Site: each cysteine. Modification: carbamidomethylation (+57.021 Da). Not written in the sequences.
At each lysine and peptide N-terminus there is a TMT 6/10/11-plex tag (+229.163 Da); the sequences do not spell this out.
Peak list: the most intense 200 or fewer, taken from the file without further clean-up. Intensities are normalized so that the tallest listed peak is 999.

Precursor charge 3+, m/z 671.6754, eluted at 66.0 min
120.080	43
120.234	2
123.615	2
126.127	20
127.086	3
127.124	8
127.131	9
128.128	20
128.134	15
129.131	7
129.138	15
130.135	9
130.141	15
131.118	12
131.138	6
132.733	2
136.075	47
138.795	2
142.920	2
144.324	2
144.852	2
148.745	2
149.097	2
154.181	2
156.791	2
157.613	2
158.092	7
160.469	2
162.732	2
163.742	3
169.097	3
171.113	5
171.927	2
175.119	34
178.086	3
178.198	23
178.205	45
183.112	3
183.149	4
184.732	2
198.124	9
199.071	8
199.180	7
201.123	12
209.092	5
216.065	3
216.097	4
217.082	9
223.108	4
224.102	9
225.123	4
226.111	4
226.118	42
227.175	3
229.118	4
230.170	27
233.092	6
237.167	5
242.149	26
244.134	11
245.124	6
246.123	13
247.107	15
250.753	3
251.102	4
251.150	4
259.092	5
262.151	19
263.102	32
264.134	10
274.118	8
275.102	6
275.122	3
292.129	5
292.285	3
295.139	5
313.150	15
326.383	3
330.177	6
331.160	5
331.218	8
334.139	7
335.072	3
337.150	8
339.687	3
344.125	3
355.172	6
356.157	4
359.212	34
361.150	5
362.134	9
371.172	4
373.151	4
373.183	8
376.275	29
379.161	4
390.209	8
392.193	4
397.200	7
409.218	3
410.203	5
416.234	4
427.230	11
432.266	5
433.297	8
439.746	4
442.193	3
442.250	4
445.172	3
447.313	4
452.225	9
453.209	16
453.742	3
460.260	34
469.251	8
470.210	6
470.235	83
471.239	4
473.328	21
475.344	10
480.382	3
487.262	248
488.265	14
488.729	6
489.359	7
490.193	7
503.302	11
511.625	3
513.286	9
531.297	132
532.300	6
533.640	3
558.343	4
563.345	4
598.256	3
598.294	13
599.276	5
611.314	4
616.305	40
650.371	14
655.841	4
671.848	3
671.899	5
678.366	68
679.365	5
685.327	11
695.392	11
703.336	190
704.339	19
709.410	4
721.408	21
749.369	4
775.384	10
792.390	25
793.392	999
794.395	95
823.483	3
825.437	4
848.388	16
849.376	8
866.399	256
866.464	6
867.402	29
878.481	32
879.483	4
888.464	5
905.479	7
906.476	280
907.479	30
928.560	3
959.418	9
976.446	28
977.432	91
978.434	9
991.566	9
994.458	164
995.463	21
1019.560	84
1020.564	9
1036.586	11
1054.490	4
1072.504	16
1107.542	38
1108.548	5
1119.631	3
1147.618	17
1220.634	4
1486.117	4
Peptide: ETAFDILQYSEPQSR
Match probability: 0.99
Other contenders: n/a
Mods: only the fixed ones | Formula: C86[13C]4H138N21[15N]O30 | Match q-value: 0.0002 | Order taken from the database: none
Matched peaks: [(793.392, "b5"), (906.476, "b6"), (866.399, "y7"), (487.262, "y4"), (703.336, "y6"), (994.458, "y8"), (531.297, "b3"), (794.395, "b5 isotope"), (977.432, "y8-NH3"), (1019.560, "b7"), (470.235, "y4-NH3"), (678.366, "b4"), (136.075, "imm(Y)"), (120.080, "imm(F)"), (226.118, "int PQ"), (616.305, "y5"), (1107.542, "y9"), (175.119, "y1"), (460.260, "b2"), (359.212, "b1"), (878.481, "a6"), (263.102, "int FD"), (907.479, "b6 isotope"), (867.402, "y7 isotope"), (976.446, "y8-H2O"), (230.170, "intact tag"), (242.149, "int LQ"), (995.463, "y8 isotope"), (126.127, "tag reporter"), (128.128, "tag reporter"), (704.339, "y6 isotope"), (262.151, "y2"), (1147.618, "b8"), (848.388, "y7-H2O"), (129.138, "tag reporter"), (128.134, "tag reporter"), (313.150, "int PQS"), (130.141, "tag reporter"), (488.265, "y4 isotope"), (650.371, "a4"), (598.294, "y5-H2O"), (201.123, "int DI-CO"), (503.302, "a3"), (244.134, "y4++"), (685.327, "y6-H2O"), (264.134, "int QY-CO"), (775.384, "b5-H2O"), (1020.564, "b7 isotope"), (130.135, "tag reporter"), (127.131, "tag reporter"), (978.434, "y8-NH3 isotope"), (513.286, "b3-H2O"), (991.566, "a7"), (198.124, "int PQ-CO"), (217.082, "int SE"), (469.251, "y4-H2O"), (127.124, "tag reporter"), (849.376, "y7-NH3"), (390.209, "y3"), (199.071, "int SE-H2O"), (331.218, "a1"), (373.183, "y3-NH3"), (129.131, "tag reporter"), (158.092, "y1-NH3"), (199.180, "int IL-CO"), (334.139, "int AFD"), (532.300, "b3 isotope"), (245.124, "y2-NH3"), (131.138, "tag reporter"), (233.092, "int YS-H2O"), (488.729, "y8-H2O++"), (432.266, "a2"), (599.276, "y5-NH3"), (679.365, "b4 isotope"), (361.150, "int QYS-H2O"), (1108.548, "y9 isotope"), (888.464, "b6-H2O"), (292.129, "int QY"), (295.139, "int PQS-H2O"), (223.108, "int YS-CO"), (216.097, "int QS"), (879.483, "a6 isotope"), (442.250, "b2-H2O"), (251.102, "int YS"), (471.239, "y4-NH3 isotope"), (229.118, "int DI"), (379.161, "int QYS"), (1220.634, "y10"), (1119.631, "a8"), (442.193, "int SEPQ"), (227.175, "int IL")]

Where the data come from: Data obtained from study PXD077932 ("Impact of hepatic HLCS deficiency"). The sample analysed here came from Mus musculus. Sample details: run type: fraction series; material: liver; genotype: Hlcs floxed; time: 24 h fasted; tmt mix: eGFP-injected control and iCre-injected Hlcs liver knockout; fraction: 13. Protein digestion was performed with trypsin. The instrument was Orbitrap Fusion Lumos, and the fragmentation method was HCD.